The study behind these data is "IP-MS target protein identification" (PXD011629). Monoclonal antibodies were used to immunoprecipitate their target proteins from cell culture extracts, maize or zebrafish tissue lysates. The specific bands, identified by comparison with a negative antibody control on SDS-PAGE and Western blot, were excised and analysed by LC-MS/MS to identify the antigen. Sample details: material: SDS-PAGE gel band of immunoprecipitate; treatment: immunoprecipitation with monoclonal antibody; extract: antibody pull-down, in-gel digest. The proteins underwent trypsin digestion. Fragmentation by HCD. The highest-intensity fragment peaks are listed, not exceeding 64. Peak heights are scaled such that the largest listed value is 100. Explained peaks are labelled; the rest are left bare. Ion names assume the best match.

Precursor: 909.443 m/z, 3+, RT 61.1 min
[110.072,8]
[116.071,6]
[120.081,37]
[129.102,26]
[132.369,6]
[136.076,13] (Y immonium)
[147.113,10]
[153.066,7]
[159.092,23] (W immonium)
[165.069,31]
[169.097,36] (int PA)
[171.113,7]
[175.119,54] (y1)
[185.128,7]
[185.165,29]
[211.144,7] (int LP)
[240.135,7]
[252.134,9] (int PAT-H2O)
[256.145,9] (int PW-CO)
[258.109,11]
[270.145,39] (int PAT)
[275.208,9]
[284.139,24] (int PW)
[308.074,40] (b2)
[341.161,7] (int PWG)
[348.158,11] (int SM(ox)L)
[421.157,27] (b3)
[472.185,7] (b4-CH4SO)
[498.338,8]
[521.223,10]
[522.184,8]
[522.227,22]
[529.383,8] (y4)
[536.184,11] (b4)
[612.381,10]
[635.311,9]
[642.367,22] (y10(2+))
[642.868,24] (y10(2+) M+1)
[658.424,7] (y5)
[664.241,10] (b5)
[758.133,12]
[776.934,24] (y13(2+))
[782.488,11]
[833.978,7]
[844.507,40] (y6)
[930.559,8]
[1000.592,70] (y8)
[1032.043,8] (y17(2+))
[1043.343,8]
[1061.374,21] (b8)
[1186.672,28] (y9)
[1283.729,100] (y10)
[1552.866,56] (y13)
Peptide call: M(ox)C(cam)LDQYSM(ox)LPATPWGVWEIIKR
ID confidence: firm, 99%
Modifications: oxidation on M1, carbamidomethylation on C2 and oxidation on M8
Formula: C123H188N30O34S3
Monoisotopic mass: 2725.3066 Da
Cleavages seen: 13 of 21
Precursor neutral mass: 2725.307 Da
Residues whose order the peaks leave open: M1-C2, Y6-M8, P10-T12, G15-V16, I19-K21